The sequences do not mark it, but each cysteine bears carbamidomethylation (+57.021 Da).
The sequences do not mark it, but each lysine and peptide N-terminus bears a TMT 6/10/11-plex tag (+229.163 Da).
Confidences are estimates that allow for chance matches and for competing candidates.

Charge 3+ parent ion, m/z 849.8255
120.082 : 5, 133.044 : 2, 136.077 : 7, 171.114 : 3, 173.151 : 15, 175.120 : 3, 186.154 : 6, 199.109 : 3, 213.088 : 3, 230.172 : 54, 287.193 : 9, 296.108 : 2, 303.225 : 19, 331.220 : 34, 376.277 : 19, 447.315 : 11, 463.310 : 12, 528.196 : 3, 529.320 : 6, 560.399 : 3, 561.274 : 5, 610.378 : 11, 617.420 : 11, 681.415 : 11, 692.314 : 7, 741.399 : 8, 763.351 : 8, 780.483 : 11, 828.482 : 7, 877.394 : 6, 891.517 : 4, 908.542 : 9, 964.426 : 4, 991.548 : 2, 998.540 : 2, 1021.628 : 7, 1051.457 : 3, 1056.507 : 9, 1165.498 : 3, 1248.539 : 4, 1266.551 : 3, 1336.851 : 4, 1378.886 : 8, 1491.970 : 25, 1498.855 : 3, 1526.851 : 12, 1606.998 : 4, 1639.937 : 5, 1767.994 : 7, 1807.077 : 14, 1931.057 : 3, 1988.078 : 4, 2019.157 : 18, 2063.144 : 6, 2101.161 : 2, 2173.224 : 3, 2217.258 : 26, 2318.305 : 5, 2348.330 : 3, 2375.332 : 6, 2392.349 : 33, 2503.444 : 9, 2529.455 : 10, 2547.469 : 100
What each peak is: 376.277 is y1, 447.315 is y2, 560.399 is y3, 617.420 is y4, 780.483 is y5, 908.542 is y6, 1021.628 is y7, 1378.886 is y8, 1491.970 is y9, 1606.998 is y10, 1807.077 is y12, 2019.157 is y14, 2217.258 is y16, 331.220 is b1, 529.320 is b3, 741.399 is b5, 1056.507 is b8, 1526.851 is b10, 1639.937 is b11, 1767.994 is b12, 1931.057 is b13, 1988.078 is b14, 2101.161 is b15, 891.517 is y6-NH3, 303.225 is a1, 1498.855 is a10, 2547.469 is precursor, 171.114 is internal-GI, 199.109 is internal-PT, 213.088 is internal-PD, 528.196 is internal-PDAED, 136.077 is Y immonium, 230.172 is whole tag
Candidate: TPTPDAEDIKIQYGIAK
Probability: 99%
Share of listed intensity explained: 68%
Bond coverage: 13 of 16
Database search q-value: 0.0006
Source protein: Cell division protein FtsA (ftsA, Q0K6M8)
Organism: Cupriavidus necator

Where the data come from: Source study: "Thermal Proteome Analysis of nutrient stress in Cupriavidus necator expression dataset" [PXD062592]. In terms of species, the sample is from Cupriavidus necator H16. Conditions of this sample: strain: H16; material: cells. Protein digestion was performed with trypsin. The data come from Q Exactive. Fragments with a clear isotope pattern were recalculated as singly charged ions.